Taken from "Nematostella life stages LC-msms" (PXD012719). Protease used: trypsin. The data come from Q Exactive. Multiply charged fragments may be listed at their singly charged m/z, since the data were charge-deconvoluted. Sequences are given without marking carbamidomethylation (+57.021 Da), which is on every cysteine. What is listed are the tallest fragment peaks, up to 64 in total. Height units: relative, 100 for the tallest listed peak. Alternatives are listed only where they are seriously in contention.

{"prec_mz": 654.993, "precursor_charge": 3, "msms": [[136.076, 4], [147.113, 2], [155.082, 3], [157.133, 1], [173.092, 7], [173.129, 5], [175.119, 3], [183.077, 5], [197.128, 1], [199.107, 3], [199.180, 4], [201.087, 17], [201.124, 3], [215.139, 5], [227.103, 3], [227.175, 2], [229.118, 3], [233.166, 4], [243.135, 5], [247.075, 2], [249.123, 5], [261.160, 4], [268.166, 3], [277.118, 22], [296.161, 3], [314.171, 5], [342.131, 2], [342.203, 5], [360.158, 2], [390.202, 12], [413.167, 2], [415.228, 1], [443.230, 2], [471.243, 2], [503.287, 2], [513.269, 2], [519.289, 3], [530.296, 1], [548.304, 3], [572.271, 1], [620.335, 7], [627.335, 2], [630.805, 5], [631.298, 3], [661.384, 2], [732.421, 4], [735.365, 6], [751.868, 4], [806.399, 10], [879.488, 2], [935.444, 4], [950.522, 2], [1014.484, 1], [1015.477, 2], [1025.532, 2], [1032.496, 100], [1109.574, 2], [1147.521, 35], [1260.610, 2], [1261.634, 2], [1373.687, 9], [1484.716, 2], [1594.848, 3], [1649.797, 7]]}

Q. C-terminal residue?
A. R = arginine.

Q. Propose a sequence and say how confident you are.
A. EAIFEIIDPEADTSKER (prob. 99%)

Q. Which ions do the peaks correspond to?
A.
ion	m/z
a2	173.09
y1	175.12
b2-H2O	183.08
internal PE-CO	199.11
internal II-CO	199.18
b2	201.09
internal ID-CO	201.12
internal EI-CO	215.14
internal PE	227.10
internal II	227.18
internal ID	229.12
internal IF-CO	233.17
internal EI	243.14
internal FE-CO	249.12
internal IF	261.16
internal FE	277.12
b3-H2O	296.16
b3	314.17
internal DPE	342.13
internal IID	342.20
internal IFE	390.20
internal DPEA	413.17
y3-NH3	415.23
b4-H2O	443.23
internal EIID	471.24
internal IFEI	503.29
y4	519.29
b5-H2O	572.27
y5	620.34
y11(2+)	630.81
y6	735.37
y13(2+)	751.87
y7	806.40
y8	935.44
y9-H2O	1014.48
y9-NH3	1015.48
y9	1032.50
y10	1147.52
y11	1260.61
y12	1373.69
y13-H2O	1484.72
y14	1649.80

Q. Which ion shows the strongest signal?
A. The identity of the m/z 1032.496 peak is y9: the last 9 residues (PEADTSKER), charge 1+.